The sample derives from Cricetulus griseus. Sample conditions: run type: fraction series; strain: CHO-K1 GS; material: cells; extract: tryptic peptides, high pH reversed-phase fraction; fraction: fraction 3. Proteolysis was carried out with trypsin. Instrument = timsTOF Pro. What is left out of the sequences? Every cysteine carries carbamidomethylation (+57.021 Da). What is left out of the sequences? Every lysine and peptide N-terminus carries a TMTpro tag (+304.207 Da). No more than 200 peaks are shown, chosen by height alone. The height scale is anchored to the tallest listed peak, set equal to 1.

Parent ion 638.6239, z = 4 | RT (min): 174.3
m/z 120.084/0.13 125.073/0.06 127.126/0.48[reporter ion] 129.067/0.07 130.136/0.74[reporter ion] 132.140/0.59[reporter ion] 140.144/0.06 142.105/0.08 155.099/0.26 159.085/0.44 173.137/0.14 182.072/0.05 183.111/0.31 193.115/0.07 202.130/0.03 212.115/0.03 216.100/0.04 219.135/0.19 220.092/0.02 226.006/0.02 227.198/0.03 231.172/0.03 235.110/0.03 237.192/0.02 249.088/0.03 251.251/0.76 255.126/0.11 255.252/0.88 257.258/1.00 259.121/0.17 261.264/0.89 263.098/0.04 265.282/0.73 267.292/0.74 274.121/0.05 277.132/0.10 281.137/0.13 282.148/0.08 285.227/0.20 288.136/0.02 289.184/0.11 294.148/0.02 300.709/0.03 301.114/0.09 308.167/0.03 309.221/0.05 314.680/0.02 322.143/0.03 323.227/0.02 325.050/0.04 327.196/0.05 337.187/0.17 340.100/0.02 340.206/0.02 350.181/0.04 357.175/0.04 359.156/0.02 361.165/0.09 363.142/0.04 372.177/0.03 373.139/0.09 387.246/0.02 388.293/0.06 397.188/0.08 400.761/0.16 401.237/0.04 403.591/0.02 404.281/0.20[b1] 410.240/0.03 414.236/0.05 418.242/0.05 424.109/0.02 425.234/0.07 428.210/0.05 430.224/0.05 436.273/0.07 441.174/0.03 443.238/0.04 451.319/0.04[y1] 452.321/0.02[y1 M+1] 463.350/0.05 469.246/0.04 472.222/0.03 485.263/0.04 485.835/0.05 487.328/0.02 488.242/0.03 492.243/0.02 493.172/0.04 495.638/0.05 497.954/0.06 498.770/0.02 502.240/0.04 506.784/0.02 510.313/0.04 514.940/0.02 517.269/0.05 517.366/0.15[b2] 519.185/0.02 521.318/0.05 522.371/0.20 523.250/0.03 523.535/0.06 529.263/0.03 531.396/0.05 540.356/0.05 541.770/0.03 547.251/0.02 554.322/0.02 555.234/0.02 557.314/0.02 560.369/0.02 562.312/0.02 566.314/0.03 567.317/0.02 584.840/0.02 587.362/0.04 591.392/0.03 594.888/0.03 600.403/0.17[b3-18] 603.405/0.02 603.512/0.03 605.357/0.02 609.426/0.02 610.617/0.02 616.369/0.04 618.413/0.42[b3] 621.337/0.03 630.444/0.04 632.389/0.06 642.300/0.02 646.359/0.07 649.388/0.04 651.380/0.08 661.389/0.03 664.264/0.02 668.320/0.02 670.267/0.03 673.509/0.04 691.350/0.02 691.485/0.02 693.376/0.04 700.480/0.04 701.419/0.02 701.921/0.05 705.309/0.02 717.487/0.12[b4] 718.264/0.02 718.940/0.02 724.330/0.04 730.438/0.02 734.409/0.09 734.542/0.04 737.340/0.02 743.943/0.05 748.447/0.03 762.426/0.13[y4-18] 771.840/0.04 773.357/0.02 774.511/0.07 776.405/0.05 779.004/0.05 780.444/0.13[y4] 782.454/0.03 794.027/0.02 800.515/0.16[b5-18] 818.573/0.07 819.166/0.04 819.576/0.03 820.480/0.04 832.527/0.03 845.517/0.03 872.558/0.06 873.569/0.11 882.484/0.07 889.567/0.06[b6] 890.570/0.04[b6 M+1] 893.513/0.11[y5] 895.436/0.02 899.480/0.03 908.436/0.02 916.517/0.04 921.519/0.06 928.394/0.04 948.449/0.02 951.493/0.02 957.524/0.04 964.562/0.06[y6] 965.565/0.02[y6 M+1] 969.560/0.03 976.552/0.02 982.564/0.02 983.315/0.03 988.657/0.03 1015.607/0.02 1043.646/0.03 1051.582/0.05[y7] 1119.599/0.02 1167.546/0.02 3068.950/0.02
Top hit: VLTVTAVGENLVSALEEAK 90%
Molecular formula: C101[13C]14H197N23[15N]4O36
Mass error: -3.9 ppm
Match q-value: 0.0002
Precursor neutral mass: 2550.466 Da
Order not fixed by the main ion series: T5-A6, V7-V12, E16-A18